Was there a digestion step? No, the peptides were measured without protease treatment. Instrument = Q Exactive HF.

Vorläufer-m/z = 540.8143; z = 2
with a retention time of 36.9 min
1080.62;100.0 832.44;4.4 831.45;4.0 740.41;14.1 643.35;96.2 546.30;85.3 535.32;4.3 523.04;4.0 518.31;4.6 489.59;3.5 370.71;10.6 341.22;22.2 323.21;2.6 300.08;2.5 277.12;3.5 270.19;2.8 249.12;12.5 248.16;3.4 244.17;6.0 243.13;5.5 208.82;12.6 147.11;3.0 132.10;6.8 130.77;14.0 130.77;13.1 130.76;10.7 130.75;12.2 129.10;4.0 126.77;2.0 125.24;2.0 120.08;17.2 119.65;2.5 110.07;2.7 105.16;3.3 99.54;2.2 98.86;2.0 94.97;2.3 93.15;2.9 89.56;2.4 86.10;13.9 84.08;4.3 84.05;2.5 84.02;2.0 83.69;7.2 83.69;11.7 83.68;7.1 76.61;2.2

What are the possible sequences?
RIFEPPPPK
Estimated probability: 99%

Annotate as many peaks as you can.
147.11 -> y1; 244.17 -> y2; 341.22 -> y3; 535.32 -> y5; 270.19 -> b2; 546.30 -> b4; 643.35 -> b5; 740.41 -> b6; 370.71 -> b6++; 129.10 -> y1-H2O; 323.21 -> y3-H2O; 518.31 -> a4; 1080.62 -> p; 249.12 -> int FE-CO; 277.12 -> int FE; 84.05 -> Imm-E-H2O; 84.08 -> Imm-K-NH3; 86.10 -> Imm-L/I; 120.08 -> Imm-F

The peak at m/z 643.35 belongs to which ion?
m/z 643.35, ion b5, the first 5 residues (RIFEP), charge 1+.

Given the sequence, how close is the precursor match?
Calculation gives m/z 540.8137, hence an error of +1.2 ppm.

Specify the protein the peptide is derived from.
ATP-dependent RNA helicase DHX15 (DHX15, O43143), residues 399 to 407.

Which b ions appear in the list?
b2, b4, b5 and b6.